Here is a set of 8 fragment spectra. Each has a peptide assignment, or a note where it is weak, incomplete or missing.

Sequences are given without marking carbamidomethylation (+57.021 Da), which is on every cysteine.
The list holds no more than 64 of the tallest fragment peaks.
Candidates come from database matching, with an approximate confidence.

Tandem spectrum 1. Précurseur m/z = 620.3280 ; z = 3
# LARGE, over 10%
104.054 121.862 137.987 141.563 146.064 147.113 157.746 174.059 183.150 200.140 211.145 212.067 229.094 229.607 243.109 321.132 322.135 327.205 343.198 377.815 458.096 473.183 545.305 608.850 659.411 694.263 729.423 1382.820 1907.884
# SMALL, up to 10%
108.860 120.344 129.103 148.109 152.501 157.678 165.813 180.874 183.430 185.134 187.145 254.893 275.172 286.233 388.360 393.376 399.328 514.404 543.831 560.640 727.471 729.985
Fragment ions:
* 147.113 = y1
* 275.172 = y2
* 659.411 = y6
* 608.850 = y11++
* 729.423 = y14++
* 174.059 = b1
* 473.183 = b4
* 129.103 = y1-H2O
* 146.064 = a1
* 243.109 = int. NAG
* 104.054 = immonium M
Sequence: (+42.01)-MNNAGLNSEKVSALIQK
How sure: fairly high
Elemental formula: C78H135N23O27S
Intensity explained: 26%
Bonds covered: 7 of 16

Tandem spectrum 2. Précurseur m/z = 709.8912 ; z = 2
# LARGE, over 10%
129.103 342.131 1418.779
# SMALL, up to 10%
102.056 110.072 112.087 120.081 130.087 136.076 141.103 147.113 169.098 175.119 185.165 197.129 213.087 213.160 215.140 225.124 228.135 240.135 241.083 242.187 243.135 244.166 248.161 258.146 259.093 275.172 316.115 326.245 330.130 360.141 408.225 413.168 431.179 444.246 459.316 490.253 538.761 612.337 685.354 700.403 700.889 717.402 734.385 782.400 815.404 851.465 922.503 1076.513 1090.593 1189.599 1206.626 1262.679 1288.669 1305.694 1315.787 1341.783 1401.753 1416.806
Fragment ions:
* 175.119 = y1
* 459.316 = y3
* 717.402 = y5
* 490.253 = y7++
* 1206.626 = y9
* 1305.694 = y10
* 213.160 = b2
* 326.245 = b3
* 815.404 = y6-NH3
* 1076.513 = y8-NH3
* 538.761 = y8-NH3++
* 1189.599 = y9-NH3
* 1288.669 = y10-NH3
* 685.354 = b6-NH3
* 185.165 = a2
* 700.889 = p-H2O++
* 1418.779 = p
* 102.056 = immonium E
* 112.087 = immonium R-NH3
* 120.081 = immonium F
Sequence: LVLNFDEEKRR
How sure: high
Elemental formula: C62H103N19O19
Intensity explained: 52%
Bonds covered: 7 of 10

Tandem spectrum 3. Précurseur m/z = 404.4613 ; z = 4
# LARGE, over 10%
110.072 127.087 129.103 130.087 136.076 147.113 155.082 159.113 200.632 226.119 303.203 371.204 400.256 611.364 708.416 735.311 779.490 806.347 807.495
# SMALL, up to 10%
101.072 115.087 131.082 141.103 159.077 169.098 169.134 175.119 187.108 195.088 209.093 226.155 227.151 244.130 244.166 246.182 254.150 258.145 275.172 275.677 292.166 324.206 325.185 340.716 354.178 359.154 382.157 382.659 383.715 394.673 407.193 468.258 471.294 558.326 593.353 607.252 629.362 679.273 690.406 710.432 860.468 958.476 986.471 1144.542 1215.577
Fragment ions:
* 147.113 = y1
* 246.182 = y2
* 303.203 = y3
* 400.256 = y4
* 200.632 = y4++
* 471.294 = y5
* 558.326 = y6
* 629.362 = y7
* 383.715 = y8++
* 244.130 = b2
* 407.193 = b3
* 986.471 = b8
* 1144.542 = b10
* 1215.577 = b11
* 129.103 = y1-H2O
* 130.087 = y1-NH3
* 226.119 = b2-H2O
* 958.476 = a8
* 254.150 = int. PGV
* 325.185 = int. APGV
* 101.072 = immonium Q
* 110.072 = immonium H
* 136.076 = immonium Y
Sequence: DKYKDAQHASAPGVK
How sure: high
Elemental formula: C70H111N21O23
Intensity explained: 50%
Bonds covered: 10 of 14

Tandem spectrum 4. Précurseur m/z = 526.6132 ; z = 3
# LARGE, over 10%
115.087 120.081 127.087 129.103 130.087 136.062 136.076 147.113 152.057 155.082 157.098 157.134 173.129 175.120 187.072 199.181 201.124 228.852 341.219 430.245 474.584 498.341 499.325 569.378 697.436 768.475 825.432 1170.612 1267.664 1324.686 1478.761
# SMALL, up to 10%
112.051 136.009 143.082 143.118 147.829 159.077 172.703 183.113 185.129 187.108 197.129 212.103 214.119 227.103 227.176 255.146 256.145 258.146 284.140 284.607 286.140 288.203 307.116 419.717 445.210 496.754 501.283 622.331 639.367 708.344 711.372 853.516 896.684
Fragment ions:
* 147.113 = y1
* 430.245 = y3
* 501.283 = y4
* 1170.612 = y10
* 1267.664 = y11
* 1324.686 = y12
* 711.372 = y13++
* 474.584 = y13+++
* 1478.761 = y14
* 157.098 = b2
* 130.087 = y1-NH3
* 129.103 = a2
* 212.103 = int. GPG
Sequence: VGPGPPSRPTMAPWK
How sure: high
Elemental formula: C72H112N20O18S
Intensity explained: 42%
Bonds covered: 8 of 14

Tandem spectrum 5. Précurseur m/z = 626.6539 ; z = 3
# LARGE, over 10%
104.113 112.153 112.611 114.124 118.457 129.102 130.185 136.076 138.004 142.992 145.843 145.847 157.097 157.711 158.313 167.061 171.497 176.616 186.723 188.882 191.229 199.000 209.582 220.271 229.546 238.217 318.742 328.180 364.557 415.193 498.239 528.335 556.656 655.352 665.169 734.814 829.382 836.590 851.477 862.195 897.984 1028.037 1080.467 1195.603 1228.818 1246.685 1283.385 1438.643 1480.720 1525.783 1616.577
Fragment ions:
* 655.352 = y6
* 328.180 = y6++
* 851.477 = y8
* 829.382 = b8
* 415.193 = b8++
Sequence: QEARSDAAPTPVPQSAPR
How sure: low

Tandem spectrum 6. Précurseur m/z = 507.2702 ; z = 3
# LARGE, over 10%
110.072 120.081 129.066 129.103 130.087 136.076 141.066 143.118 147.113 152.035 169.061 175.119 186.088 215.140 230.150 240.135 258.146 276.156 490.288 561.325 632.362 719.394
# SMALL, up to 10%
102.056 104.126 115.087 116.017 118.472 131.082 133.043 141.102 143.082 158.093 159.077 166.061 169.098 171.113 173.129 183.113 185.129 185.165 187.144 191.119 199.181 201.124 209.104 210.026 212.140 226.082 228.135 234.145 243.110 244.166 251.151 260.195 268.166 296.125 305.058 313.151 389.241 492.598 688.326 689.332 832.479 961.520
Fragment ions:
* 147.113 = y1
* 276.156 = y2
* 389.241 = y3
* 490.288 = y4
* 561.325 = y5
* 632.362 = y6
* 719.394 = y7
* 832.479 = y8
* 961.520 = y9
* 186.088 = b2
* 243.110 = b3
* 688.326 = b7
* 129.103 = y1-H2O
* 130.087 = y1-NH3
* 258.146 = y2-H2O
* 169.061 = b2-NH3
* 226.082 = b3-NH3
* 158.093 = a2
* 102.056 = immonium E
Sequence: GQGSTKELSAATLEK
How sure: high
Elemental formula: C63H110N18O25
Intensity explained: 52%
Bonds covered: 11 of 14

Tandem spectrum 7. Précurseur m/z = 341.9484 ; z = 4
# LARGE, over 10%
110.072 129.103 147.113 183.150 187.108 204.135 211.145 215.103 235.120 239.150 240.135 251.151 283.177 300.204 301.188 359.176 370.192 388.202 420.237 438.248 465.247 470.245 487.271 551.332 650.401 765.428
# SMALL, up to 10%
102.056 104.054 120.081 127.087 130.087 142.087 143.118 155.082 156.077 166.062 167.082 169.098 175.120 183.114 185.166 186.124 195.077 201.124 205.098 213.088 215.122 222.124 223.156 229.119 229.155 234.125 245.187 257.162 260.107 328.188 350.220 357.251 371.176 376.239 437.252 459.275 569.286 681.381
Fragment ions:
* 147.113 = y1
* 204.135 = y2
* 301.188 = y3
* 438.248 = y4
* 551.332 = y5
* 650.401 = y6
* 765.428 = y7
* 257.162 = b2
* 388.202 = b3
* 487.271 = b4
* 129.103 = y1-H2O
* 130.087 = y1-NH3
* 186.124 = y2-H2O
* 187.108 = y2-NH3
* 283.177 = y3-H2O
* 420.237 = y4-H2O
* 239.150 = b2-H2O
* 240.135 = b2-NH3
* 370.192 = b3-H2O
* 371.176 = b3-NH3
* 470.245 = b4-NH3
* 459.275 = a4
* 127.087 = int. PG-CO
* 155.082 = int. PG
* 201.124 = int. ID-CO
* 215.103 = int. DV
* 223.156 = int. LH-CO
* 229.119 = int. ID
* 235.120 = int. HP
* 251.151 = int. LH
* 260.107 = int. QM
* 328.188 = int. VID
* 350.220 = int. VLH
* 359.176 = int. QMV
* 465.247 = int. DVLH
* 104.054 = immonium M
* 110.072 = immonium H
Sequence: KQMVIDVLHPGK
How sure: high
Elemental formula: C61H105N17O16S
Intensity explained: 79%
Bonds covered: 10 of 11

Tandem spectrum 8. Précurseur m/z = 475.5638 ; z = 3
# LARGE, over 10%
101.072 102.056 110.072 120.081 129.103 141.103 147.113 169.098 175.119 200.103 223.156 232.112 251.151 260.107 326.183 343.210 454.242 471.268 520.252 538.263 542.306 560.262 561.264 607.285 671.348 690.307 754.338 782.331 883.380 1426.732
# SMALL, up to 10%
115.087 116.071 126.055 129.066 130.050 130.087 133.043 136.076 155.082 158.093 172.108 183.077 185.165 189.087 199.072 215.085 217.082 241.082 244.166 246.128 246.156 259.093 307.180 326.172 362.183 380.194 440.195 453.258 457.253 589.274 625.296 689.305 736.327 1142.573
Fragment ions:
* 175.119 = y1
* 246.156 = y2
* 343.210 = y3
* 172.108 = y3++
* 471.268 = y4
* 542.306 = y5
* 671.348 = y6
* 251.151 = b2
* 380.194 = b3
* 538.263 = b5
* 625.296 = b6
* 754.338 = b7
* 883.380 = b8
* 158.093 = y1-NH3
* 326.183 = y3-NH3
* 453.258 = y4-H2O
* 454.242 = y4-NH3
* 362.183 = b3-H2O
* 520.252 = b5-H2O
* 607.285 = b6-H2O
* 736.327 = b7-H2O
* 223.156 = a2
* 141.103 = int. PA-CO
* 169.098 = int. PA
* 189.087 = int. TS
* 199.072 = int. SE-H2O
* 200.103 = int. AQ
* 217.082 = int. SE
* 241.082 = int. EE-H2O
* 259.093 = int. EE
* 101.072 = immonium Q
* 102.056 = immonium E
* 110.072 = immonium H
Sequence: HLEGTSEEAQPAR
How sure: high
Elemental formula: C58H93N19O23
Intensity explained: 63%
Bonds covered: 10 of 12

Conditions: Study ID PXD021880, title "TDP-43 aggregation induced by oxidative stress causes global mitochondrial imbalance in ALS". The sample under study is from Mus musculus. Digestion of the proteins employed trypsin. Acquisition was done on Q Exactive HF. The software merged each recognised isotope cluster into one peak at charge 1.